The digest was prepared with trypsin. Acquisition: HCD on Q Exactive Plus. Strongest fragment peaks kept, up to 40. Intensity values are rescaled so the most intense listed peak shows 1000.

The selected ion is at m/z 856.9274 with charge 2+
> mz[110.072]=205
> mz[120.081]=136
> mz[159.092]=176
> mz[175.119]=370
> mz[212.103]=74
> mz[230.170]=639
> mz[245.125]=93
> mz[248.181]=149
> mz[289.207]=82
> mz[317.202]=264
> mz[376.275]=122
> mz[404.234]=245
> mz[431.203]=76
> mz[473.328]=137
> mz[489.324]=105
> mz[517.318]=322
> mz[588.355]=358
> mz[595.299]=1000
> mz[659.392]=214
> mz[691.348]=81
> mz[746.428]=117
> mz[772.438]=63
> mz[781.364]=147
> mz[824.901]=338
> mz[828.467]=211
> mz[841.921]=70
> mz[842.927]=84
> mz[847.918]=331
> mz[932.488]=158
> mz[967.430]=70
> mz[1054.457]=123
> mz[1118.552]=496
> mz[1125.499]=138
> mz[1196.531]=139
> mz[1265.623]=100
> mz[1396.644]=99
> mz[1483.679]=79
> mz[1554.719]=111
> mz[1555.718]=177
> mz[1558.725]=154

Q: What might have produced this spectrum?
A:
- (tmt)-SSLAASGEADFWSR: firm, 99%

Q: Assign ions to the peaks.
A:
y4	595.299
tag ion	230.170
b10	1118.552
y1	175.119
b4	588.355
precursor-H2O++	847.918
b3	517.318
b1	317.202
b2	404.234
b5	659.392
immonium W	159.092
b8	932.488
y6	781.364
y11	1196.531
y10	1125.499
immonium F	120.081
y9	1054.457
b6	746.428
a3	489.324
b11	1265.623
y13	1396.644
y2-NH3	245.125
a1	289.207
y3-NH3	431.203
y8	967.430

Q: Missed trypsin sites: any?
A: Zero missed sites.

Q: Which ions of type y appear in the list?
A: y1, y4, y6, y8, y9, y10, y11 and y13.

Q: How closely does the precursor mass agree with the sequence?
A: Expected m/z 856.9257; deviation +2.0 ppm.

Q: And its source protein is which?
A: Uncharacterized protein (DQK91_02085, A0A6P1ZLB3), residues 167 to 180; the same sequence is also encoded elsewhere (other genes: 1).